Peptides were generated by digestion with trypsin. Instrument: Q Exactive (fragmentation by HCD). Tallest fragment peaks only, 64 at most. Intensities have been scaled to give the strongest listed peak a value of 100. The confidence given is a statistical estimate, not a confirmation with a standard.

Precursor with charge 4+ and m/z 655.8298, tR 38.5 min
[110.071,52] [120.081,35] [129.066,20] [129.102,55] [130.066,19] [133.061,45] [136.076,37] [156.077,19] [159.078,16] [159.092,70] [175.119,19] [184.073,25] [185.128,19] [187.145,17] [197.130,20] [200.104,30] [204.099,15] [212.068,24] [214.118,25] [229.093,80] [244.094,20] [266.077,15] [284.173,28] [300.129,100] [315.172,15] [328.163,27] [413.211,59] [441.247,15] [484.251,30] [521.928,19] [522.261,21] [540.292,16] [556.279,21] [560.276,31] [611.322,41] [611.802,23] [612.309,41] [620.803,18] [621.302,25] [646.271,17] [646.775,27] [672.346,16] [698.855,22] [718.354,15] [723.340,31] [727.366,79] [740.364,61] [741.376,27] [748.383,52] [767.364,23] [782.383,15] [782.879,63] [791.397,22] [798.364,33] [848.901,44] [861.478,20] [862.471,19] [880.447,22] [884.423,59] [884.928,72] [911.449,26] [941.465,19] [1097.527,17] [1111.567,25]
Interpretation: NNAIAQQIADQGGVESYLHAQQHK (prob. 99%)
Chemical formula: C111H174N36O38 | Share of listed intensity explained: 67% | Backbone bonds with an ion: 18 of 23 | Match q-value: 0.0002 | Order taken from the database: G13-V14, S16-Y17, H23-K24
Peak labels: b3 = 300.129, b2 = 229.093, y13^2 = 727.366, y16^2+i = 884.928, y14-NH3^2 = 782.879, b7 = 740.364, y16^2 = 884.423, b4 = 413.211, y1-H2O = 129.102, y6 = 748.383, Imm-H = 110.071, y15^2 = 848.901, b6 = 612.309, y5 = 611.322, Imm-Y = 136.076, b7-NH3 = 723.340, b5 = 484.251, int AQ = 200.104, y2 = 284.173, int AQQ = 328.163, y10^2+i = 621.302, y9 = 1111.567, int GGV = 214.118, b2-NH3 = 212.068, y10-H2O^2 = 611.802, y14^2 = 791.397, y12^2 = 698.855, y9^2 = 556.279, int DQ = 244.094, y7 = 861.478, int AI = 185.128, y10^2 = 620.803, y4 = 540.292, y13-H2O^2 = 718.354, y14-H2O^2 = 782.383, int IAQQ = 441.247